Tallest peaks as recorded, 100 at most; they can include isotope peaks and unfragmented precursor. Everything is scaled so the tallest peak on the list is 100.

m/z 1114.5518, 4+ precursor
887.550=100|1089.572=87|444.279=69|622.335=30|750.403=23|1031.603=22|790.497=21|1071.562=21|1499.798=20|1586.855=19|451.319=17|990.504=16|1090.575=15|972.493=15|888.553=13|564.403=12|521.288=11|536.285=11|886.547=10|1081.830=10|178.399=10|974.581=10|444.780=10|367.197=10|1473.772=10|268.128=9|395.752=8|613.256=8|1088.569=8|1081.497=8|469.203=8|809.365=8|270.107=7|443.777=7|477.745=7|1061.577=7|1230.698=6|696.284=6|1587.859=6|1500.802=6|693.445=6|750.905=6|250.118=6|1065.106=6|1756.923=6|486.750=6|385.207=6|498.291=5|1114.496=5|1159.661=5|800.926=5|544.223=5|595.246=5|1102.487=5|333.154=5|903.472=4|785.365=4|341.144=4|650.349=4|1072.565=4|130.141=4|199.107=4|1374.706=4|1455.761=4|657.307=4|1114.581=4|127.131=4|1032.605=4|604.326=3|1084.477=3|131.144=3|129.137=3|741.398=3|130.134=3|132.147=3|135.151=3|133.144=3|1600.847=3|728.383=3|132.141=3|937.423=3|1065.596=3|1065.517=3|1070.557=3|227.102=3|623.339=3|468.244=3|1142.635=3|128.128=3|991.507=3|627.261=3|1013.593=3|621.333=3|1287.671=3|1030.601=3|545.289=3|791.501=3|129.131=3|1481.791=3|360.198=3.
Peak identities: 887.550: y5; 1089.572: b8; 444.279: y5^2; 622.335: b3; 750.403: y12^2; 1031.603: y7; 790.497: y4; 1071.562: b8-H2O; 1499.798: y12; 1586.855: b13; 451.319: y1; 990.504: b7; 1090.575: b8 iso1; 972.493: b7-H2O; 888.553: y5 iso1; 564.403: y2; 521.288: b2; 974.581: y6; 444.780: y5^2 iso1; 1473.772: b12; 395.752: y4^2; 469.203: internal PGDAQ; 270.107: internal PGD; 1061.577: a8; 1230.698: y9; 1587.859: b13 iso1; 1500.802: y12 iso1; 693.445: y3; 750.905: y12^2 iso1; 1756.923: b15-H3PO4; 385.207: internal SVPT; 498.291: internal PTSVI; 1159.661: y8; 800.926: y13^2; 544.223: internal PSTEE; 903.472: b6; 341.144: internal PGDA; 1072.565: b8-H2O iso1; 130.141: reporter; 199.107: internal TP; 1374.706: b11; 1455.761: b12-H2O; 657.307: internal PSTEEI; 127.131: reporter; 1032.605: y7 iso1; 604.326: b3-H2O; 131.144: reporter; 129.137: reporter; 741.398: y12-H2O^2; 130.134: reporter; 132.147: reporter; 135.151: reporter; 133.144: reporter; 1600.847: y13; 132.141: reporter; 227.102: internal PE; 623.339: b3 iso1; 468.244: internal PPSSV; 1142.635: y8-NH3; 128.128: reporter; 991.507: b7 iso1; 1013.593: y7-H2O; 1287.671: b10; 791.501: y4 iso1; 129.131: reporter; 1481.791: y12-H2O
Candidate: (tmtpro)-TDTPPSSVPTSVIST(ph)PSTEEIQSETPGDAQGSPPELK(tmtpro)
Match probability: 75%
Alternatives: (tmtpro)-TDTPPSSVPTSVISTPS(ph)TEEIQSETPGDAQGSPPELK(tmtpro), probability 10%; (tmtpro)-TDTPPSSVPTSVIS(ph)TPSTEEIQSETPGDAQGSPPELK(tmtpro), probability 5%
Same sequence; the site is what is uncertain.
Protein's organism: Homo sapiens
Precursor neutral mass: 4454.178 Da

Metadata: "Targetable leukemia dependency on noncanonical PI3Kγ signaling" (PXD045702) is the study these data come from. Biological source: Homo sapiens. The sample: extract: phosphopeptide enrichment (Fe-NTA). Cleavage enzyme: trypsin. Fragment spectra were generated by HCD and measured on Orbitrap Fusion Lumos.